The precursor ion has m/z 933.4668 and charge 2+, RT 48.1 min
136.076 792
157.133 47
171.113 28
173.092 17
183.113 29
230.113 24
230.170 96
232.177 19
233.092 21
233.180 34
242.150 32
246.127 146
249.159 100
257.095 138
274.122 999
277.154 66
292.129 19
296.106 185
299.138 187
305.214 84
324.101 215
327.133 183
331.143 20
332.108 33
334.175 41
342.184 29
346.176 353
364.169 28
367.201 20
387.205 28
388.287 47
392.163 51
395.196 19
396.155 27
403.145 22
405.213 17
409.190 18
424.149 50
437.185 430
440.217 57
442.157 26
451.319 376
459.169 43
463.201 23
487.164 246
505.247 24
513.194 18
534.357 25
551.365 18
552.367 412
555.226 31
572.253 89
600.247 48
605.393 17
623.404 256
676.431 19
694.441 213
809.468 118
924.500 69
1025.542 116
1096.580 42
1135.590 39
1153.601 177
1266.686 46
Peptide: LC[Carbamidomethyl]YYIGATDDAATK[TMTpro], very high
Modified residues: carbamidomethylation on C2 and a TMTpro tag on K14 | Chemical formula: C76[13C]7H129N17[15N]2O27S | Precursor mass error: -0.6 ppm | Intensity explained: 83% | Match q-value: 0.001 | Source protein: Mesencephalic astrocyte-derived neurotrophic factor (MANF, P55145) | Location: 74-87 | Measured neutral mass: 1864.919 Da
Marked peaks:
| m/z | ion |
|---|---|
| 136.076 | immonium Y |
| 171.113 | internal-IG |
| 173.092 | internal-AT |
| 230.113 | internal-GAT |
| 242.150 | internal-IGA |
| 246.127 | a2 |
| 249.159 | internal-YI-28 |
| 274.122 | b2 |
| 277.154 | internal-YI |
| 296.106 | internal-C[Carbamidomethyl]Y-28 |
| 299.138 | internal-YY-28 |
| 305.214 | tag ion |
| 324.101 | internal-C[Carbamidomethyl]Y |
| 327.133 | internal-YY |
| 332.108 | internal-TDD |
| 334.175 | internal-YIG |
| 403.145 | internal-ATDD |
| 405.213 | internal-YIGA |
| 409.190 | a3 |
| 437.185 | b3 |
| 440.217 | internal-YYI |
| 451.319 | y1 |
| 487.164 | internal-C[Carbamidomethyl]YY |
| 534.357 | y2-18 |
| 552.367 | y2 |
| 572.253 | a4 |
| 600.247 | b4 |
| 605.393 | y3-18 |
| 623.404 | y3 |
| 676.431 | y4-18 |
| 694.441 | y4 |
| 809.468 | y5 |
| 924.500 | y6 |
| 1025.542 | y7 |
| 1096.580 | y8 |
| 1135.590 | y9-18 |
| 1153.601 | y9 |
| 1266.686 | y10 |

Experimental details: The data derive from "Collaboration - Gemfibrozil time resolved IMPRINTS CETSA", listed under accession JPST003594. The specimen is from Homo sapiens. Time-resolved IMPRINTS-CETSA (thermal shift proteomics) study of PC3 prostate cancer cells treated with 1 mM gemfibrozil, to find proteins whose thermal stability changes over time after treatment. DMSO control and four treatment times (30 min, 2 h, 6 h, 12 h) in three biological replicates were TMT16-multiplexed per heating temperature and fractionated before LC-MS. Recorded for this sample: strain: PC3; fraction: 5. Digestion: trypsin. Note that the data were acquired on Q Exactive with HCD fragmentation.